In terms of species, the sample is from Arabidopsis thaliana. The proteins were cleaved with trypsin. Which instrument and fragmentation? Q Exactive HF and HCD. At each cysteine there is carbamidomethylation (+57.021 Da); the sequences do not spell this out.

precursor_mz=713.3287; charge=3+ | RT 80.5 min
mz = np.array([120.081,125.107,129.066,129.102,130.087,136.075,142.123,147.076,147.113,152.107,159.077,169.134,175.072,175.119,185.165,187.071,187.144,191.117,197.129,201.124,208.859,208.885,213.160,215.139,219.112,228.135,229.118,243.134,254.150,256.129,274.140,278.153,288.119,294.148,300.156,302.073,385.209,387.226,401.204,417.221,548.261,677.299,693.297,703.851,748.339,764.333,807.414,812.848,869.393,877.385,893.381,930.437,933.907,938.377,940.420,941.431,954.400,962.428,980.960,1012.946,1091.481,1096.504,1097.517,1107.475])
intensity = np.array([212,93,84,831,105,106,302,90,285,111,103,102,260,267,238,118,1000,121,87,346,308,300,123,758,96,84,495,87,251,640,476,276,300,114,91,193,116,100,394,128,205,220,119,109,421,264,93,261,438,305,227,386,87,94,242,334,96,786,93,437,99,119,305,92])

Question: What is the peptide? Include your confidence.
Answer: LTGEIEEM(ox)KDVEAEMNQR (prob. 95%)

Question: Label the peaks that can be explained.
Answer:
  175.119 y1
  187.144 a2
  197.129 b2-H2O
  215.139 b2
  254.150 b3-H2O
  288.119 internal TGE
  300.156 internal GEI
  401.204 b4
  417.221 y3
  548.261 y4
  677.299 y5
  748.339 y6
  812.848 y13²⁺
  869.393 y14²⁺
  877.385 y7
  933.907 y15²⁺
  962.428 y16²⁺
  1012.946 y17²⁺
  1091.481 y9